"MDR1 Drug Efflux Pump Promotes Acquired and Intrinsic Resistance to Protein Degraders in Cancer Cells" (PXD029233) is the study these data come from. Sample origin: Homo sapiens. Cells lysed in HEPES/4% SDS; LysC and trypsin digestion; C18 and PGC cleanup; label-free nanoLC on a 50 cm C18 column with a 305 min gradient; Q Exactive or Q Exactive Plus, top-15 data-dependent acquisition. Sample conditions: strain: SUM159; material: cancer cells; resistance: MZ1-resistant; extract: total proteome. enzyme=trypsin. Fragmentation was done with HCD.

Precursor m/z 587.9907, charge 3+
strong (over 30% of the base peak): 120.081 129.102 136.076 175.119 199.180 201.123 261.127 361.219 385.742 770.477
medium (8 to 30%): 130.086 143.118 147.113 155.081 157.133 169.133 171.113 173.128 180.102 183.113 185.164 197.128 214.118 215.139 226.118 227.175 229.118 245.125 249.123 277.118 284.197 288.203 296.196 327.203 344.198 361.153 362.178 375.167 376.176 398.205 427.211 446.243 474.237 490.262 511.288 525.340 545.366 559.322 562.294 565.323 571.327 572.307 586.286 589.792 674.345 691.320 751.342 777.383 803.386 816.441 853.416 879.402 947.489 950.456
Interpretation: KPM(+15.99)TNYQIPQTALLK
Certainty: 90%
PTMs: oxidation on M3
Matched intensity: 31%
Bond coverage: 6 of 14
From protein: Vacuolar protein sorting-associated protein 52 homolog (VPS52, Q8N1B4)
Observed mass: 1760.950 Da
Stretches of unproven order: K1-T4, N5-Y6, P9-Q10, T11-L14
Peak annotations:
* 129.102 = y1-H2O
* 130.086 = y1-NH3
* 136.076 = imm Y
* 147.113 = y1
* 376.176 = b6 2+
* 385.742 = y7 2+
* 398.205 = int(PQTA)
* 446.243 = a4
* 474.237 = b4
* 511.288 = int(PQTAL)
* 545.366 = y5
* 751.342 = b6
* 770.477 = y7
* 879.402 = b7
Another precursor seems to contribute: LLGLGSASGSVGR/2 at m/z 587.33, with y1 175.119, b2 227.175, b3 284.197, y6 562.294, y9 777.383, y11 947.489